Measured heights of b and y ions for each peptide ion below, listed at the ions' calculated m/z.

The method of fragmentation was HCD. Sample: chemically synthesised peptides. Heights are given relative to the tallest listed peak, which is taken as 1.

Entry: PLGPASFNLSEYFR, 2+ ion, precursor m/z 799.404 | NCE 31
175.119 [0.18] "y1"
211.144 [0.49] "b2"
268.166 [0.54] "b3"
322.187 [0.11] "y2"
365.218 [0.03] "b4"
436.255 [0.12] "b5"
485.251 [0.26] "y3"
523.287 [0.09] "b6"
614.293 [0.17] "y4"
665.825 [0.45] "y11(2+)"
694.336 [0.38] "y12(2+)"
701.325 [0.70] "y5"
750.878 [0.10] "y13(2+)"
784.399 [0.04] "b8"
814.409 [0.37] "y6"
897.483 [0.04] "b9"
928.452 [0.65] "y7"
1075.521 [0.65] "y8"
1162.553 [0.81] "y9"
1233.590 [0.30] "y10"
1330.643 [0.46] "y11"
1387.664 [1.00] "y12"
1500.748 [0.12] "y13"

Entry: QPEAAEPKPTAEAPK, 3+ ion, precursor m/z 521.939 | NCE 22
147.113 [0.04] "y1"
226.119 [0.05] "b2"
244.166 [0.06] "y2"
315.203 [0.05] "y3"
357.195 [0.19] "y7(2+)"
421.243 [0.03] "y8(2+)"
469.769 [0.95] "y9(2+)"
534.290 [0.81] "y10(2+)"
569.809 [1.00] "y11(2+)"
605.327 [0.62] "y12(2+)"
626.278 [0.05] "b6"
669.849 [0.52] "y13(2+)"
713.383 [0.24] "y7"
718.375 [0.05] "y14(2+)"

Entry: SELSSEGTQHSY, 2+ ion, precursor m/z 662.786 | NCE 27
182.081 [0.02] "y1"
217.082 [1.00] "b2"
269.113 [0.03] "y2"
330.166 [0.26] "b3"
406.172 [0.17] "y3"
417.198 [0.12] "b4"
454.691 [0.02] "y8(2+)"
498.207 [0.02] "y9(2+)"
534.231 [0.05] "y4"
554.749 [0.15] "y10(2+)"
572.249 [0.01] "b11(2+)"
633.273 [0.01] "b6"
635.278 [0.08] "y5"
690.294 [0.01] "b7"
692.300 [0.37] "y6"
791.342 [0.01] "b8"
821.342 [0.21] "y7"
908.374 [0.49] "y8"
919.400 [0.01] "b9"
995.406 [0.86] "y9"
1056.459 [0.01] "b10"
1108.491 [0.33] "y10"

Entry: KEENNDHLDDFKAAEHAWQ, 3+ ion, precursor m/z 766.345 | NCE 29
147.076 [1.00] "y1"
333.156 [0.60] "y2"
404.193 [0.06] "y3"
434.183 [0.24] "b7(2+)"
470.735 [0.07] "y8(2+)"
541.252 [0.12] "y4"
548.239 [0.30] "b9(2+)"
601.783 [0.08] "y10(2+)"
605.752 [0.40] "b10(2+)"
679.286 [0.08] "b11(2+)"
730.300 [0.29] "b6"
778.852 [0.15] "b13(2+)"
784.368 [0.18] "y13(2+)"
812.369 [0.36] "y7"
867.359 [0.18] "b7"
940.464 [0.13] "y8"
947.422 [0.36] "b16(2+)"
980.443 [0.09] "b8"
982.940 [0.63] "b17(2+)"
1020.446 [0.12] "y17(2+)"
1075.980 [0.20] "b18(2+)"
1084.967 [0.19] "y18(2+)"
1095.470 [0.17] "b9"
1210.497 [0.20] "b10"